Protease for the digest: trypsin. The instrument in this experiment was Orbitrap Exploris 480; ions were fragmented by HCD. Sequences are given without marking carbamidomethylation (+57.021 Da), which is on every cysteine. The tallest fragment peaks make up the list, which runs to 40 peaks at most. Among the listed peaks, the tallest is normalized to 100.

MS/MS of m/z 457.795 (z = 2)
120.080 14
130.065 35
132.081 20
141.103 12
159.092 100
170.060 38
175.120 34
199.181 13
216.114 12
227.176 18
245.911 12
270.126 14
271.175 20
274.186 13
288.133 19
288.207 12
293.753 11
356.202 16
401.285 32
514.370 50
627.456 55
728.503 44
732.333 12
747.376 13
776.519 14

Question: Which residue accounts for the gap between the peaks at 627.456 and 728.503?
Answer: The residue mass of threonine (T) is 101.048, which matches the gap of 101.047.

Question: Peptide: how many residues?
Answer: The peptide is 7 residues long.

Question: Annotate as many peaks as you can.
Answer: 175.120 (y1); 288.207 (y2); 401.285 (y3); 514.370 (y4); 627.456 (y5); 728.503 (y6); 288.133 (b2); 271.175 (y2-NH3); 270.126 (b2-H2O); 199.181 (int IL-CO); 227.176 (int IL); 159.092 (Imm-W)

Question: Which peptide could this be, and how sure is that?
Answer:
1. WTILILR - 99%

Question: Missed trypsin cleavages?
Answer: None were missed.

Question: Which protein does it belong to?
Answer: Transcriptional regulator (Rmet_4816, Q1LDU8), residues 34 to 40.

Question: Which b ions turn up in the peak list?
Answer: b2.

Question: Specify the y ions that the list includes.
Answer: y1, y2, y3, y4, y5 and y6.